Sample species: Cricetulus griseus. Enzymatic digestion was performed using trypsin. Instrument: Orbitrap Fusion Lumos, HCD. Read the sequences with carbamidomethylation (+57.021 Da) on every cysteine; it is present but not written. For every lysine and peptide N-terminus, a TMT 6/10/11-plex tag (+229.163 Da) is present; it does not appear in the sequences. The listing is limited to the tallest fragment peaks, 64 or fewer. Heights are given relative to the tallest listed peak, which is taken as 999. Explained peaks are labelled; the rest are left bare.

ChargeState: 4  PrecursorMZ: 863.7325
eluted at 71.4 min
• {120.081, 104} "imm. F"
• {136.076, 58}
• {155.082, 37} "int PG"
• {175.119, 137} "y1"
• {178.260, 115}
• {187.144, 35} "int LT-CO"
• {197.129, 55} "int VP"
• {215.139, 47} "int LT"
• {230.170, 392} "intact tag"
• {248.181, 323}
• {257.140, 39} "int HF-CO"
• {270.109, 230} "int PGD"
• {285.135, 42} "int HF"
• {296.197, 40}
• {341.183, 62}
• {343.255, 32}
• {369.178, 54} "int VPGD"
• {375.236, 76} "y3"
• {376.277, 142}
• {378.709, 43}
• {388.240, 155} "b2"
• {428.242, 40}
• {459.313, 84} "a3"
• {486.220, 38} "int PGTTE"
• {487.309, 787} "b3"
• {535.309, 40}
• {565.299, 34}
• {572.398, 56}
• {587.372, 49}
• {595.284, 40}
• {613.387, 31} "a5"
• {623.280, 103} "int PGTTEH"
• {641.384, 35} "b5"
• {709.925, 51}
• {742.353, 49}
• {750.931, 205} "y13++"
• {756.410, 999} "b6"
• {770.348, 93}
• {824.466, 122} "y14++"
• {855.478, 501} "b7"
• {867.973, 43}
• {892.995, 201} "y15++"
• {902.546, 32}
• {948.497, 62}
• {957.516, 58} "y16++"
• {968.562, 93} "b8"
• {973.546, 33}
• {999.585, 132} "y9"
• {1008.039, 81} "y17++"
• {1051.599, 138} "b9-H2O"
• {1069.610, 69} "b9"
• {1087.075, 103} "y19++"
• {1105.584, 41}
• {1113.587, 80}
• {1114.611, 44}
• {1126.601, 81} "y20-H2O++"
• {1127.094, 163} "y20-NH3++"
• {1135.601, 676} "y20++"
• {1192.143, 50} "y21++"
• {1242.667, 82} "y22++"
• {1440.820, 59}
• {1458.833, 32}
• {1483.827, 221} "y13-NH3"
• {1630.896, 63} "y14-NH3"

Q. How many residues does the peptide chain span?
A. 30 residues in total.

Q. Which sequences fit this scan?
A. SAVPGDVLTLPGTTEHFPFTRPLTLAELSR
Match confidence: probable
Other contenders: none close

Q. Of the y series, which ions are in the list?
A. y1, y3, y9, y13, y14, y15, y16, y17, y19, y20, y21 and y22.

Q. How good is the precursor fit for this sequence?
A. Referenced to the computed m/z of 863.7251, the error is +8.5 ppm.

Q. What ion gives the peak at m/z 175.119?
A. For m/z 175.119, the assignment is y1: the last residue (R), charge 1+.

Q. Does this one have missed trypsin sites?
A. None present.